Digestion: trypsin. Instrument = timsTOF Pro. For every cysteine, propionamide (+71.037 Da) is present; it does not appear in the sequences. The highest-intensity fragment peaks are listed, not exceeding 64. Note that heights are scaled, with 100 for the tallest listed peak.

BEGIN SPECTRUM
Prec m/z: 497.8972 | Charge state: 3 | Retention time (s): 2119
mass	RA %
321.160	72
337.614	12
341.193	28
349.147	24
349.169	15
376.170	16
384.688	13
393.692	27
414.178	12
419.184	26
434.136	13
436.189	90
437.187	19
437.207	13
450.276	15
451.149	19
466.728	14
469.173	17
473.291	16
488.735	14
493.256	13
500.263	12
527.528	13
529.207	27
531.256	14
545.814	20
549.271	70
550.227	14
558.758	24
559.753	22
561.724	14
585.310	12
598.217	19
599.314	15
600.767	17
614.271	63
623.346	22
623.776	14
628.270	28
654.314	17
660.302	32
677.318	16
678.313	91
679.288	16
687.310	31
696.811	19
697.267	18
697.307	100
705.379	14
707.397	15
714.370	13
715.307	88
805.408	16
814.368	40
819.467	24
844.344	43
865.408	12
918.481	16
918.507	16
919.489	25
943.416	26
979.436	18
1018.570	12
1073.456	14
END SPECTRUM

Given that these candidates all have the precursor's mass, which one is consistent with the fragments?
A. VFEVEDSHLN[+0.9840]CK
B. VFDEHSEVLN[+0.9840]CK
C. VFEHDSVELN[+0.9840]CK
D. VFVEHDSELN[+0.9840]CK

Choice C, VFEHDSVELN[+0.9840]CK. Compare the matched b and y ions: 6 for A, 8 for B, 11 for C and 7 for D.

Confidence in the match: firm
Annotation: y2 = 321.160 | b6-H2O++ = 349.147 | FEH internal = 414.178 | y3 = 436.189 | FEHD internal = 529.207 | y4 = 549.271 | y9++ = 558.758 | y10-H2O++ = 614.271 | b5 = 628.270 | y5-H2O = 660.302 | y5 = 678.313 | a6 = 687.310 | y11++ = 696.811 | b6 = 715.307 | b7 = 814.368 | b8 = 943.416 | y8 = 979.436